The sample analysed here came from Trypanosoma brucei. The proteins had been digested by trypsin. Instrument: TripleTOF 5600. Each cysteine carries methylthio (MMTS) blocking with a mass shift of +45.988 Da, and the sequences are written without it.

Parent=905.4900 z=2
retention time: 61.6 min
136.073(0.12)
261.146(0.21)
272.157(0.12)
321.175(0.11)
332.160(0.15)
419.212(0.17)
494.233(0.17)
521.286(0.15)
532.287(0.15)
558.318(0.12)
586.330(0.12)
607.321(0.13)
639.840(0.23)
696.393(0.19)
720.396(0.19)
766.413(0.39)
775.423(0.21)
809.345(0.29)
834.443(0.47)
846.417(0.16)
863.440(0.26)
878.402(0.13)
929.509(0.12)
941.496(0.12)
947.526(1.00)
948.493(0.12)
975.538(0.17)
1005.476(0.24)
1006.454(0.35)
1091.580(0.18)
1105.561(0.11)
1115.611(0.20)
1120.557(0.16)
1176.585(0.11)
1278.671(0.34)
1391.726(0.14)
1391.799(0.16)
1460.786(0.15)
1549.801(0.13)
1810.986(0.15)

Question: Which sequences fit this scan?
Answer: EGHVALLNLPAYISALE, 0.99

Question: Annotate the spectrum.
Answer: 136.073 = imm(Y), 261.146 = y2, 272.157 = internal-ISA, 332.160 = internal-PAY, 419.212 = y4, 494.233 = b5, 532.287 = y5, 558.318 = b11 2+, 607.321 = b6, 639.840 = b12 2+, 696.393 = b13 2+, 720.396 = b7, 766.413 = y7, 775.423 = b15 2+, 834.443 = b8, 863.440 = y8, 929.509 = b9-H2O, 947.526 = b9, 1115.611 = b11, 1278.671 = b12, 1391.799 = b13, 1460.786 = b14-H2O, 1549.801 = b15

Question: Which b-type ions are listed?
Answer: b5, b6, b7, b8, b9, b11, b12, b13 and b15.

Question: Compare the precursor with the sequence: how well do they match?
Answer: The m/z should be 905.4909 in theory, so the error is -1.0 ppm.

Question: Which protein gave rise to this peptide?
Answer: RRM domain-containing protein (Tb11.02.0840, Q386H7), residues 234 to 250.